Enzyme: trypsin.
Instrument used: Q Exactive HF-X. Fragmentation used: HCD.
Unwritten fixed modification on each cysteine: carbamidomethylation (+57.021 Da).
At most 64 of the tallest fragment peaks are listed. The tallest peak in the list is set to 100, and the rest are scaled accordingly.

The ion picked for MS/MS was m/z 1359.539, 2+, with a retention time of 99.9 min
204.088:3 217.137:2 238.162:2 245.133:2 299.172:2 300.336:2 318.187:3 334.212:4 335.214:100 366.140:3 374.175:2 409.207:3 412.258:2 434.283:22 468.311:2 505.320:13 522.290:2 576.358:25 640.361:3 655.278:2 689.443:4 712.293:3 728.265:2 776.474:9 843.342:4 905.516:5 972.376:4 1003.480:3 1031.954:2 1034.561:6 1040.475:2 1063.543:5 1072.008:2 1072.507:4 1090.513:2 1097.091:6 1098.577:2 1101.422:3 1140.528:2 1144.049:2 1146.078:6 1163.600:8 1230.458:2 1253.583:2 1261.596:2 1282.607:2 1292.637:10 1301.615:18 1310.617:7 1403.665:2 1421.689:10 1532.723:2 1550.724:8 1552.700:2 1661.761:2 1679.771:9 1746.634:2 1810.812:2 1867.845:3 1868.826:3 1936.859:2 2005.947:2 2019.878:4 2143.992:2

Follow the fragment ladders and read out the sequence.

Precursor m/z 1359.539, charge 2+, neutral mass 2717.063 Da.

Stepping through the y ions from the C-terminus, beginning from water plus a proton (19.018):
y(n) 238.162: +219.144 = residues left unassigned
y(n) 335.214: +97.052 = P
y(n) 434.283: +99.069 = V
y(n) 505.320: +71.037 = A
y(n) 576.358: +71.038 = A
y(n) 689.443: +113.085 = L/I
y(n) 776.474: +87.031 = S
y(n) 905.516: +129.042 = E
y(n) 1034.561: +129.045 = E
y(n) 1163.600: +129.039 = E
y(n) 1292.637: +129.037 = E
y(n) 1421.689: +129.052 = E
y(n) 1550.724: +129.035 = E
y(n) 1679.771: +129.047 = E
y(n) 1810.812: +131.041 = M
y(n) 1867.845: +57.033 = G
From the last y ion to the intact peptide (MH+): 850.23 = residues left unassigned

For the b series, read from the N-terminus and start from a proton (1.007):
b2 245.133: +244.126 = perhaps F + P, or L/I + M (order unknown)
b3 374.175: +129.042 = E

From b 374.175, y 1867.845 and the neutral mass: 477.06 = residues left unassigned

These steps get as far as <gap 244.126>E<gap 477.06>GMEEEEEEESLAAVP<gap 219.144>, leaving the gaps open. L stands for leucine or isoleucine, which have the same mass.

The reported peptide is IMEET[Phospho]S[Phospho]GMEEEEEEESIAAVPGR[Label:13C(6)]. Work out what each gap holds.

- IM: calculated 244.125, observed 244.126
- ET[Phospho]S[Phospho]: calculated 477.055, observed 477.06
- GR[Label:13C(6)]: calculated 219.143, observed 219.144
The peptide's calculated mass is 2717.047 Da.

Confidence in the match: 0.99
Identified fragments:
  217.137 a2
  238.162 y2
  245.133 b2
  318.187 y3-17
  335.214 y3
  374.175 b3
  434.283 y4
  505.320 y5
  576.358 y6
  689.443 y7
  776.474 y8
  905.516 y9
  1034.561 y10
  1163.600 y11
  1292.637 y12
  1421.689 y13
  1532.723 y14-18
  1550.724 y14
  1661.761 y15-18
  1679.771 y15
  1810.812 y16
  1867.845 y17
  1936.859 y18-98